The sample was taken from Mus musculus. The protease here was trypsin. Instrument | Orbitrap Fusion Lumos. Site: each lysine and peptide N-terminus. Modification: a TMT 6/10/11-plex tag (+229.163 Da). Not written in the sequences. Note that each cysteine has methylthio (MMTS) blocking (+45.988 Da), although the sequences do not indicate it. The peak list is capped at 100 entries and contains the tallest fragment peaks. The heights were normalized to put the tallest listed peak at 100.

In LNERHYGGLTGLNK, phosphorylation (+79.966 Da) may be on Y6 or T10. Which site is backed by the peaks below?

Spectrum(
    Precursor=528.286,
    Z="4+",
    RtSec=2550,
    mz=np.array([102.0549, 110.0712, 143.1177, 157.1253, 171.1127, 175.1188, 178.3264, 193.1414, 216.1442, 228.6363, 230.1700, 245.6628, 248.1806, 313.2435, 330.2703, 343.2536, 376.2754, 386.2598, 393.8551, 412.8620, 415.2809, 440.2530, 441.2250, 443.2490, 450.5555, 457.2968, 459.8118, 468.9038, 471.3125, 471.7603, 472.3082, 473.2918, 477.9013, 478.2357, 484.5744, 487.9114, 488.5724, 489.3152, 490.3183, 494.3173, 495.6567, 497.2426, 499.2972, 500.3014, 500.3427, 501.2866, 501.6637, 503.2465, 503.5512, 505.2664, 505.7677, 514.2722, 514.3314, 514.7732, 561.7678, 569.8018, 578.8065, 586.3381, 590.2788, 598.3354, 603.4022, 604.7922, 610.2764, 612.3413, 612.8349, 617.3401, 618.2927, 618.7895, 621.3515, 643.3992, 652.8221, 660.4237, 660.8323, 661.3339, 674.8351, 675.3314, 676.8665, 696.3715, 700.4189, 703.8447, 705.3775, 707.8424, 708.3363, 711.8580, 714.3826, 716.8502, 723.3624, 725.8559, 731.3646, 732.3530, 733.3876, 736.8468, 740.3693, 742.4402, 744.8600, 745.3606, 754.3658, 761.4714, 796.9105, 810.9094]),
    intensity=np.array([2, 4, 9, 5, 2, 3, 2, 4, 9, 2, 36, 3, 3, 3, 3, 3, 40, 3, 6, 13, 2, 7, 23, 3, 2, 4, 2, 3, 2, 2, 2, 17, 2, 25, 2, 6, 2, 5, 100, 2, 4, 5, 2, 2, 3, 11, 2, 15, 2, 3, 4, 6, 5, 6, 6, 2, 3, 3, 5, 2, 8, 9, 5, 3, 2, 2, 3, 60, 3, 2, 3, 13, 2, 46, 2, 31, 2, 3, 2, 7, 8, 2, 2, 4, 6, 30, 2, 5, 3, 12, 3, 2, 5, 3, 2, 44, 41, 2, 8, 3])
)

b8^3 at 412.8620, b8^2 at 618.7895 and b9^2 at 675.3314 can be explained by Y6 but not by T10. The modification is located at Y6, i.e. LNERHY(ph)GGLTGLNK.

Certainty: near certain
Ions assigned: 102.0549: Imm-E | 110.0712: Imm-H | 143.1177: internal-GL-28 | 171.1127: internal-GL | 230.1700: tag ion | 245.6628: y2^2 | 343.2536: b1 | 376.2754: y1 | 393.8551: b7^3 | 412.8620: b8^3 | 440.2530: b5^2 | 450.5555: b9^3 | 457.2968: b2 | 472.3082: y2-18 | 473.2918: y2-17 | 490.3183: y2 | 503.2465: b11^3 | 561.7678: b6^2 | 586.3381: b3 | 590.2788: b7^2 | 603.4022: y3 | 610.2764: b8-17^2 | 618.7895: b8^2 | 643.3992: y4-17 | 660.4237: y4 | 675.3314: b9^2 | 716.8502: b10-18^2 | 725.8559: b10^2 | 742.4402: b4 | 745.3606: b11-18^2 | 754.3658: b11^2 | 761.4714: y5 | 810.9094: b12^2